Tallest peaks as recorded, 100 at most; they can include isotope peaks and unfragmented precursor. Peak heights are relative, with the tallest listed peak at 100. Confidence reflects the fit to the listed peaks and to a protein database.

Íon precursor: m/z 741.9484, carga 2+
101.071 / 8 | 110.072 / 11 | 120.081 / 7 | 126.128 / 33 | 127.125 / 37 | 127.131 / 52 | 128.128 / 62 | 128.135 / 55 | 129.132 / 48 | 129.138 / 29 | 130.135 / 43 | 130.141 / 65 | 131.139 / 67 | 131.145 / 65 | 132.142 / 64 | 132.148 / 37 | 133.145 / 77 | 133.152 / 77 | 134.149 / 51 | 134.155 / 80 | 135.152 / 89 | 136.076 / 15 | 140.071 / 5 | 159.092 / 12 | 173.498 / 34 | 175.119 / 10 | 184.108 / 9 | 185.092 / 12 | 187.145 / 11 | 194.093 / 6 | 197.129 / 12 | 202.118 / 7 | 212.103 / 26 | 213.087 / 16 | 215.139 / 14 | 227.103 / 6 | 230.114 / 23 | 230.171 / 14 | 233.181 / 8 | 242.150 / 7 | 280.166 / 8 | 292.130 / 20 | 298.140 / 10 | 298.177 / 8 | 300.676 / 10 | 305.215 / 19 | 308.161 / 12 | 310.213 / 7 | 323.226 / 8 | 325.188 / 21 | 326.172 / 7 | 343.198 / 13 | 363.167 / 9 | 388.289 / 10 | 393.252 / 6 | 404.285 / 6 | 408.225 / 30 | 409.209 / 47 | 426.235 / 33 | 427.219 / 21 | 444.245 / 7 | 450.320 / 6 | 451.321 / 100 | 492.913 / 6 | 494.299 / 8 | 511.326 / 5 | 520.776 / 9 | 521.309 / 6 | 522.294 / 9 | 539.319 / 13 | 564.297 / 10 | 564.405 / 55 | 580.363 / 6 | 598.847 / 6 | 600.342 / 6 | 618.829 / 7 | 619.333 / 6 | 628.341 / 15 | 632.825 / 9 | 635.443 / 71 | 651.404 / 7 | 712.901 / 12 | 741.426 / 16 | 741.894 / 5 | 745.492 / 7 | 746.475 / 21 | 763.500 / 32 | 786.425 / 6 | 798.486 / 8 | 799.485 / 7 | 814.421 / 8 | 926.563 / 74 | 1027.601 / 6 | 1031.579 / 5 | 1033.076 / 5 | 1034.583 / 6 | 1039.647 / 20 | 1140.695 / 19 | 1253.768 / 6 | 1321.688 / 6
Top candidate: QTLTIYQALK[TMTpro], firm, 99%
Modified residues: a TMTpro tag on K10; Formula: C62[13C]7H116N14[15N]2O19; Explained intensity: 77%; Cleavages seen: 8 of 9; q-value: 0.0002; Protein: Plectin (Plec, Q9QXS1); Species: Mus musculus; Observed mass: 1481.882 Da; Order not fixed by the main ion series: Q1-T2
Annotation: a1 101.071; tag reporter 126.128; tag reporter 127.125; tag reporter 127.131; tag reporter 128.128; tag reporter 128.135; tag reporter 129.132; tag reporter 129.138; tag reporter 130.135; tag reporter 130.141; tag reporter 131.139; tag reporter 131.145; tag reporter 132.142; tag reporter 132.148; tag reporter 133.145; tag reporter 133.152; tag reporter 134.149; tag reporter 134.155; tag reporter 135.152; imm(Y) 136.076; internal TL-CO 187.145; internal TL-H2O 197.129; a2 202.118; b2-H2O 212.103; b2-NH3 213.087; internal TL 215.139; b2 230.114; internal YQ 292.130; intact tag 305.215; b3-H2O 325.188; b3-NH3 326.172; b3 343.198; internal YQA 363.167; b4-H2O 426.235; b4-NH3 427.219; b4 444.245; y1 451.321; b5-H2O 539.319; y2 564.405; y3 635.443; y4-H2O 745.492; y4-NH3 746.475; y4 763.500; y5 926.563; y6 1039.647; y7 1140.695; y8 1253.768

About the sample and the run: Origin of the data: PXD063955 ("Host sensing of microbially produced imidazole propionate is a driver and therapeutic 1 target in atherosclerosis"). This one is from Mus musculus. Cleavage enzyme: trypsin. Setup: Orbitrap Fusion, HCD.